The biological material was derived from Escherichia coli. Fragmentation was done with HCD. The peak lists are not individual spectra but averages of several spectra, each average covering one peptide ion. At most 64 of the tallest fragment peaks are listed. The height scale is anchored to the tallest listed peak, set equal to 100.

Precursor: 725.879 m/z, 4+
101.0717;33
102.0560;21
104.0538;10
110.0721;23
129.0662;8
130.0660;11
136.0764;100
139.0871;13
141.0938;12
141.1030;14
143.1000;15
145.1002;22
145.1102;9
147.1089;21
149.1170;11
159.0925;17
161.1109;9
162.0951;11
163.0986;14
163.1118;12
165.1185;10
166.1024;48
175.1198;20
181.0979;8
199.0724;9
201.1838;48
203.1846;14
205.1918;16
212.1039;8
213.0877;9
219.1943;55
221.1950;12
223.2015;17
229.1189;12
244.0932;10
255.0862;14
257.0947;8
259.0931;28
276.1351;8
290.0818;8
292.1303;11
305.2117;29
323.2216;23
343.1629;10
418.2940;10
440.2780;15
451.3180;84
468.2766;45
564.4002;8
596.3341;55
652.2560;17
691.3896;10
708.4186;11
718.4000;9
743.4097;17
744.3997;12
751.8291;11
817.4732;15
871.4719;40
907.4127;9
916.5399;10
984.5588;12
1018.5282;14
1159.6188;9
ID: [iTRAQ8plex]-YQFQTGSDC[Carbamidomethyl]EVILALYQEK[iTRAQ8plex]
Certainty: 90%
Other contenders: n/a
PTMs: an iTRAQ 8-plex tag on the N-terminus, carbamidomethylation on C9 and an iTRAQ 8-plex tag on K19
Matched intensity: 35%
Cleavages seen: 6 of 18
Protein: Asparagine synthetase B [glutamine-hydrolyzing] (asnB, P22106)
Position in protein: 92-110
Explained peaks: 101.0717 imm(Q) | 102.0560 imm(E) | 136.0764 imm(Y) | 305.2117 whole tag | 440.2780 a1 | 451.3180 y1 | 468.2766 b1 | 596.3341 b2 | 691.3896 y3-NH3 | 708.4186 y3 | 743.4097 b3 | 984.5588 y5